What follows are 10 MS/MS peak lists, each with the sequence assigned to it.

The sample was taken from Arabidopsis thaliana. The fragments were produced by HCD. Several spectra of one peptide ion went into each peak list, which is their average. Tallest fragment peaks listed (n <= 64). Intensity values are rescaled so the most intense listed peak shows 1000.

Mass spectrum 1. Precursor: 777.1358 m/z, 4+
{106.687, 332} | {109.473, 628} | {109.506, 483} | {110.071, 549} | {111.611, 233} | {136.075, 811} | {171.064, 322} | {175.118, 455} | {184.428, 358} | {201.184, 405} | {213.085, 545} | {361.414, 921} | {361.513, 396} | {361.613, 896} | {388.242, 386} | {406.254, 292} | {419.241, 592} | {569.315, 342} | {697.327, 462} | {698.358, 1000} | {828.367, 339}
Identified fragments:
  110.071 imm(H)
  136.075 imm(Y)
  175.118 y1
  213.085 internal PD
  406.254 b1
  419.241 y3
  569.315 b2
  697.327 y5
  698.358 b3
  828.367 y6
Likeliest peptide: [iTRAQ8plex]-TYELGGPDVFTTHELAEIMYDMIR - 90%
Mods: an iTRAQ 8-plex tag on the N-terminus

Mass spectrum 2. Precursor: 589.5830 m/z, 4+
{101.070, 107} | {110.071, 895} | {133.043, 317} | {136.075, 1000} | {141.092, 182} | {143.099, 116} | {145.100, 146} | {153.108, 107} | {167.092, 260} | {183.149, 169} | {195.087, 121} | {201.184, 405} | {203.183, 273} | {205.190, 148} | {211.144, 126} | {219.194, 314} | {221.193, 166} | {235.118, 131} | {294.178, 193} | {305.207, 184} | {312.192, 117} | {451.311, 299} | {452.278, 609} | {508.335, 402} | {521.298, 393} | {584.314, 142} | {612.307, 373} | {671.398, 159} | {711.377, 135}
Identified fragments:
  101.070 imm(Q)
  110.071 imm(H)
  133.043 imm(C(cam))
  136.075 imm(Y)
  167.092 internal GH-CO
  183.149 internal PL-CO
  195.087 internal GH
  211.144 internal PL
  235.118 internal HP
  294.178 internal PLT-H2O
  305.207 whole tag
  312.192 internal PLT
  451.311 y1
  452.278 b1
  508.335 y2
  584.314 a2
  612.307 b2
  671.398 y3
  711.377 b3
Likeliest peptide: [iTRAQ8plex]-FC[Carbamidomethyl]VQAAVGHPLTVYGK[iTRAQ8plex] - 90%
Mods: an iTRAQ 8-plex tag on the N-terminus, carbamidomethylation on C2 and an iTRAQ 8-plex tag on K16

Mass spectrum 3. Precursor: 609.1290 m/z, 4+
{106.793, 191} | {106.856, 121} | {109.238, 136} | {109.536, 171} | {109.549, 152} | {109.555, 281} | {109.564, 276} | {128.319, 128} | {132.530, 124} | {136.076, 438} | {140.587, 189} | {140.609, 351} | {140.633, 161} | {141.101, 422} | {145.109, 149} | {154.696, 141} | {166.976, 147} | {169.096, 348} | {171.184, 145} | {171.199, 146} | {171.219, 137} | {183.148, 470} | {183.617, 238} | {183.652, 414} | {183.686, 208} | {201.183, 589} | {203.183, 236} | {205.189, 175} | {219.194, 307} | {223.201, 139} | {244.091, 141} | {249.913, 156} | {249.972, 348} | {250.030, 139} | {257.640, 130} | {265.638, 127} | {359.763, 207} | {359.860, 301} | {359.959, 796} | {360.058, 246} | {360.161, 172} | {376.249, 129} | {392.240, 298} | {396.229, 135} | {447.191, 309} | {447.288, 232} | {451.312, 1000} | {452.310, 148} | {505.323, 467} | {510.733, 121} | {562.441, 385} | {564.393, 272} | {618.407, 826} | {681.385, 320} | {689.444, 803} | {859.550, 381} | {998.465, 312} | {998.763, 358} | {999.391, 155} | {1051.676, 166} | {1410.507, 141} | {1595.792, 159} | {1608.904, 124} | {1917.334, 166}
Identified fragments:
  136.076 imm(Y)
  392.240 b1
  451.312 y1
  452.310 y1 M+1
  505.323 b2
  564.393 y2
  618.407 b3
  689.444 b4
  859.550 b6
  1051.676 b8-H2O
Likeliest peptide: [iTRAQ8plex]-SLLALGLPIPAYDQLLK[iTRAQ8plex] - 90%
Mods: an iTRAQ 8-plex tag on the N-terminus and an iTRAQ 8-plex tag on K17

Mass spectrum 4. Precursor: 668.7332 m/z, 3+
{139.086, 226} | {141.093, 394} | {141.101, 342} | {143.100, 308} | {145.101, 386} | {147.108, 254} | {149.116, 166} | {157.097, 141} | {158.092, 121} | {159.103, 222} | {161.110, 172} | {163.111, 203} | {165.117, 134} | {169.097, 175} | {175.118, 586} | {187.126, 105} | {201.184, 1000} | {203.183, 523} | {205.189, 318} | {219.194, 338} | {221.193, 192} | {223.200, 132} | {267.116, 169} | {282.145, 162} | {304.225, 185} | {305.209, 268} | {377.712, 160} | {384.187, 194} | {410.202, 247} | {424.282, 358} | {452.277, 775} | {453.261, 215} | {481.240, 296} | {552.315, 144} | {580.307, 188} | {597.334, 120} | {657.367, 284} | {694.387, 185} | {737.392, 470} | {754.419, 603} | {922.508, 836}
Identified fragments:
  158.092 y1-NH3
  175.118 y1
  282.145 internal PPS
  305.209 whole tag
  377.712 y7^2+
  384.187 internal PSQA
  410.202 internal PPSQ
  424.282 a1
  452.277 b1
  481.240 internal PPSQA
  580.307 internal PPSQAV
  657.367 y6
  737.392 y7-NH3
  754.419 y7
  922.508 y9
Likeliest peptide: [iTRAQ8plex]-FPTK[iTRAQ8plex]PAPPSQAVR - 90%
Mods: an iTRAQ 8-plex tag on the N-terminus and an iTRAQ 8-plex tag on K4

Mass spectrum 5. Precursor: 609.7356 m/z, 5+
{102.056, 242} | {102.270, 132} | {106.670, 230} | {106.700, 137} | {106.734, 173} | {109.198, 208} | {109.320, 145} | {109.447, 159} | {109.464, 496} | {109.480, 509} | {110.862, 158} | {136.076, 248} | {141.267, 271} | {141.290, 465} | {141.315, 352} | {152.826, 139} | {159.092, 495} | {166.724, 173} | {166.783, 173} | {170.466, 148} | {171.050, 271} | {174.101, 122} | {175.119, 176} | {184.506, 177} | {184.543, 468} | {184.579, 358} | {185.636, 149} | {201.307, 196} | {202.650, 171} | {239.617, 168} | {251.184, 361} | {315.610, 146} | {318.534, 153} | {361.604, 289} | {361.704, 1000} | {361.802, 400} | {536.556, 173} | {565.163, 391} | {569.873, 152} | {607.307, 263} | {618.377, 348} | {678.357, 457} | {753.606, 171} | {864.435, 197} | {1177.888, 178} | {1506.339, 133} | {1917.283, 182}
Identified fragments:
  102.056 imm(E)
  136.076 imm(Y)
  159.092 imm(W)
  175.119 y1
  618.377 y8^2+
  678.357 b4
  864.435 b5
Likeliest peptide: [iTRAQ8plex]-GMNAWLFVQTDEIPSAIK[iTRAQ8plex]PYR - 90%
Mods: an iTRAQ 8-plex tag on the N-terminus and an iTRAQ 8-plex tag on K18

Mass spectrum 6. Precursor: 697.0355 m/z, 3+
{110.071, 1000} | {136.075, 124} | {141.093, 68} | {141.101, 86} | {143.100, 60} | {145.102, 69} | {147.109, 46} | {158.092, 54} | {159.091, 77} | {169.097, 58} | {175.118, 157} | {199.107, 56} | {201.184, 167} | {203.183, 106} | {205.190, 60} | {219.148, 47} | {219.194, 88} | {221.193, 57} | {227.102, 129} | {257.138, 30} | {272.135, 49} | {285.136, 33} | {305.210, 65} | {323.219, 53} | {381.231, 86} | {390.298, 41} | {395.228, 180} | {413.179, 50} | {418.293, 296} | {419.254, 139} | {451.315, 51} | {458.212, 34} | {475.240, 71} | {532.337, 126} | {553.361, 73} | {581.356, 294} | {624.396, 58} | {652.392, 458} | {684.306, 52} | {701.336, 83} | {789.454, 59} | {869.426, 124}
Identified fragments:
  110.071 imm(H)
  136.075 imm(Y)
  141.101 internal AP-CO
  158.092 y1-NH3
  159.091 imm(W)
  169.097 internal AP
  175.118 y1
  199.107 internal PE-CO
  227.102 internal PE
  257.138 internal HF-CO
  272.135 y2-NH3
  285.136 internal HF
  305.210 whole tag
  390.298 a1
  395.228 b4^2+
  413.179 internal PEW
  418.293 b1
  458.212 y3-NH3
  475.240 y3
  553.361 a2
  581.356 b2
  624.396 a3
  652.392 b3
  684.306 y5-NH3
  701.336 y5
  789.454 b4
  869.426 y7
Likeliest peptide: [iTRAQ8plex]-LYAHFVNAPAPEWNR - 99%
Mods: an iTRAQ 8-plex tag on the N-terminus

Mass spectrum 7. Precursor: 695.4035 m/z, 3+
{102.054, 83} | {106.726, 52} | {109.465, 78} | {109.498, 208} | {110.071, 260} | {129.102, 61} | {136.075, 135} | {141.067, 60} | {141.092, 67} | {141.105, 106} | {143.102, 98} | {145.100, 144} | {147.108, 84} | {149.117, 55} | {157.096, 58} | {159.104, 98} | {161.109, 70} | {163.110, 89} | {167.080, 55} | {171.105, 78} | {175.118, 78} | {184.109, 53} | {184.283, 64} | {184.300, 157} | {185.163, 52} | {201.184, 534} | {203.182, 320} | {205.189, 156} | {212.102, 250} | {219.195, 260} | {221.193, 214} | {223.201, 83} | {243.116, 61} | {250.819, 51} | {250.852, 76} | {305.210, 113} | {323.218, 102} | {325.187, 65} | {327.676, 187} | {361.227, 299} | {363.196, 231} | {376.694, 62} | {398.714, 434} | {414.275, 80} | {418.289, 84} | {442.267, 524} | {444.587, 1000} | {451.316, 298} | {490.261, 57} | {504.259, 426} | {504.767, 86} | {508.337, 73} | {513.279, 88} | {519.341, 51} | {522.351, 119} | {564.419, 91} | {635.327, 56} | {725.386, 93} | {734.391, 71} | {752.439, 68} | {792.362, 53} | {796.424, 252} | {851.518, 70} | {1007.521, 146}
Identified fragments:
  102.054 imm(E)
  110.071 imm(H)
  305.210 whole tag
  325.187 internal PNL
  327.676 b3^2+
  363.196 b4^2+
  398.714 b5^2+
  414.275 a1
  442.267 b1
  451.316 y1
  504.259 b7^2+
  504.767 b7^2+ M+1
  522.351 y2
  725.386 b4
  752.439 y4
  796.424 b5
  851.518 y5
  1007.521 b7
Likeliest peptide: [iTRAQ8plex]-HPDAAPNLIVTEAK[iTRAQ8plex] - 99%
Mods: an iTRAQ 8-plex tag on the N-terminus and an iTRAQ 8-plex tag on K14

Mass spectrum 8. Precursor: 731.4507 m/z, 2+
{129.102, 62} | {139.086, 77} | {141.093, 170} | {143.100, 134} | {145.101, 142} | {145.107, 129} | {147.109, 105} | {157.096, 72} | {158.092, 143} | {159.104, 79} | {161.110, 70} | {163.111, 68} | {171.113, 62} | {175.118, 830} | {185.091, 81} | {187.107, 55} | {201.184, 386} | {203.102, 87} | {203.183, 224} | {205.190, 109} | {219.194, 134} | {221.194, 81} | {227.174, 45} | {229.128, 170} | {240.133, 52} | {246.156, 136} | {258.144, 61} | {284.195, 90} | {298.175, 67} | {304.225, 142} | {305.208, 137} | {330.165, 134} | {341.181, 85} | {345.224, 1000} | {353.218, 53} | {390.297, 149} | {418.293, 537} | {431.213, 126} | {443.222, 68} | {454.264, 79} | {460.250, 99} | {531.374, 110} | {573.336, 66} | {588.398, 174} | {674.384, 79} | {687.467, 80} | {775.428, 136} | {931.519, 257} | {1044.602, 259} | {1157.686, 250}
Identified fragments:
  129.102 internal GV-CO
  157.096 internal GV
  158.092 y1-NH3
  171.113 internal LG
  175.118 y1
  185.091 internal TT-H2O
  203.102 internal TT
  229.128 y2-NH3
  240.133 internal GVT-H2O
  246.156 y2
  258.144 internal GVT
  305.208 whole tag
  330.165 internal TLD
  345.224 y3
  390.297 a1
  418.293 b1
  431.213 internal TTLD
  443.222 y4-NH3
  460.250 y4
  531.374 b2
  573.336 y5
  588.398 b3
  674.384 y6
  687.467 b4
  775.428 y7
  931.519 y9
  1044.602 y10
Likeliest peptide: [iTRAQ8plex]-LLGVTTLDVAR - 99%
Mods: an iTRAQ 8-plex tag on the N-terminus

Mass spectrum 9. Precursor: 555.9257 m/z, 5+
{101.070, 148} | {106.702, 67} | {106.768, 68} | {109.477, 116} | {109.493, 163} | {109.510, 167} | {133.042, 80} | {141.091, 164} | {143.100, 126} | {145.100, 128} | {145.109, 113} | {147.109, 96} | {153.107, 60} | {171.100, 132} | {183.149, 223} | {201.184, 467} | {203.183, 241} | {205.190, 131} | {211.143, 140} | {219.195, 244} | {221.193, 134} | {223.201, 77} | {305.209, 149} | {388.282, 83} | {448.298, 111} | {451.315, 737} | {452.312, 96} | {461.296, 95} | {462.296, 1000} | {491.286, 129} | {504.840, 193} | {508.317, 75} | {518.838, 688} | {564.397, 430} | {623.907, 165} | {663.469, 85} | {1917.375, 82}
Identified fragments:
  101.070 imm(Q)
  133.042 imm(C(cam))
  183.149 internal LP-CO
  211.143 internal LP
  305.209 whole tag
  451.315 y1
  452.312 y1 M+1
  462.296 b2^2+
  491.286 b1
  518.838 b3^2+
  564.397 y2
  623.907 b5^2+
  663.469 y3
Likeliest peptide: [iTRAQ8plex]-WK[iTRAQ8plex]LPLFGC[Carbamidomethyl]TDSAQVLK[iTRAQ8plex] - 90%
Mods: an iTRAQ 8-plex tag on the N-terminus, an iTRAQ 8-plex tag on K2, carbamidomethylation on C8 and an iTRAQ 8-plex tag on K16

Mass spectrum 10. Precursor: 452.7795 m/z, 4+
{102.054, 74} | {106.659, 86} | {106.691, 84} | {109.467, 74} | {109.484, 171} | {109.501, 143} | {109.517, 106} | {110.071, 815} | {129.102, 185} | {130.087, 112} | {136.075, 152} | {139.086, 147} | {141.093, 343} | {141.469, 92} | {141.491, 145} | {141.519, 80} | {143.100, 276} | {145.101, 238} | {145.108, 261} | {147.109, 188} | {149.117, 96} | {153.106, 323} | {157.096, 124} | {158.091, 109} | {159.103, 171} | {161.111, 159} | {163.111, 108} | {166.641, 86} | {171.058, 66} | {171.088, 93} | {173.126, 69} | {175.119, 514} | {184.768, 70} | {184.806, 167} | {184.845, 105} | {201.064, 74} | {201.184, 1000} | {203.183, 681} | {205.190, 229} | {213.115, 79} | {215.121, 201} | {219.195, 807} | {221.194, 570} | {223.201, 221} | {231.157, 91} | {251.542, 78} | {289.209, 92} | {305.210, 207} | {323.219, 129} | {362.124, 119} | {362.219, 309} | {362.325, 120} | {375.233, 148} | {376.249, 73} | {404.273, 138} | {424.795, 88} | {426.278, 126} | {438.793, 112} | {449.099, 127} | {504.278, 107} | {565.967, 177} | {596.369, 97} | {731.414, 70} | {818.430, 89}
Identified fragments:
  102.054 imm(E)
  158.091 y1-NH3
  175.119 y1
  231.157 b1^2+
  305.210 whole tag
  375.233 y3
  438.793 b2-NH3^2+
  504.278 y4
  596.369 b6^2+
  731.414 y7
  818.430 y8
Likeliest peptide: [iTRAQ8plex]-RK[iTRAQ8plex]PSGGIESLR - 90%
Mods: an iTRAQ 8-plex tag on the N-terminus and an iTRAQ 8-plex tag on K2